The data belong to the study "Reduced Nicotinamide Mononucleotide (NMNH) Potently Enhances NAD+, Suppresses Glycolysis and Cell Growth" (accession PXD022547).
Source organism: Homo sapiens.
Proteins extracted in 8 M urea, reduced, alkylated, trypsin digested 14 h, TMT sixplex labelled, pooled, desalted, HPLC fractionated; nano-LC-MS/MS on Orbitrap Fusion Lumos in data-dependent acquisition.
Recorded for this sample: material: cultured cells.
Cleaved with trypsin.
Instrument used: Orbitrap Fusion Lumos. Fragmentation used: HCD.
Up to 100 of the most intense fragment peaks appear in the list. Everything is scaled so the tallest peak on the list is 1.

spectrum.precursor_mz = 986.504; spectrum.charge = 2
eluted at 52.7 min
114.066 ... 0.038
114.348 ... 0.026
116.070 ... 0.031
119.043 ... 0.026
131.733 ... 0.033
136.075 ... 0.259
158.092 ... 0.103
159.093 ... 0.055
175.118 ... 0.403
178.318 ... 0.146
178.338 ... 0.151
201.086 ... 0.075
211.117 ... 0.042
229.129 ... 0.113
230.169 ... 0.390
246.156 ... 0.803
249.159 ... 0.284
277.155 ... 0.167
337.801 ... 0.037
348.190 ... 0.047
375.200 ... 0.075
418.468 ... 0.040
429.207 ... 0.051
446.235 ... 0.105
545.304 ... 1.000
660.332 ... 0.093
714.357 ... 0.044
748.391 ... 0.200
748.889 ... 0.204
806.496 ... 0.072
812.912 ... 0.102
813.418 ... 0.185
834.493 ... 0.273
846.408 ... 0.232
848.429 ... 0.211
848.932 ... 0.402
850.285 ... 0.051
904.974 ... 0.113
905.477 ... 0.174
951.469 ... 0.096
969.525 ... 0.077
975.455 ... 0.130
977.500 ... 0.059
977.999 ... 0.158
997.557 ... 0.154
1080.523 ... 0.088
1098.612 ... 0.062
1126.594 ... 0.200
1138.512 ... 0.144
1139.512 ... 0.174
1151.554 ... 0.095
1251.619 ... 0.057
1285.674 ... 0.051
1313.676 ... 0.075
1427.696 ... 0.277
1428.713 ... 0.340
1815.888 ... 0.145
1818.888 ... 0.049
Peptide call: YLAEK(tmt)YEWDVAEAR - 99%
Mods: a TMT 6/10/11-plex tag on K5 | Theoretical neutral mass: 1970.9941 Da | Species: Homo sapiens | Precursor neutral mass: 1970.993 Da
Identified fragments: y1 175.118; y2 246.156; y3 375.200; y4 446.235; y5 545.304; y6 660.332; y7 846.408; y8 975.455; y9 1138.512; y10++ 748.391; y11++ 812.912; y12++ 848.429; y13++ 904.974; b2 277.155; b3 348.190; b5 834.493; b6 997.557; b7 1126.594; b9 1427.696; b9++ 714.357; y1-NH3 158.092; y2-NH3 229.129; y4-NH3 429.207; a2 249.159; a5 806.496; parent-H2O++ 977.500; parent-NH3++ 977.999; internal AE 201.086; imm(Y) 136.075; imm(W) 159.093; intact tag 230.169; y10++ isotope 748.889; y11++ isotope 813.418; y12++ isotope 848.932; y13++ isotope 905.477; y9 isotope 1139.512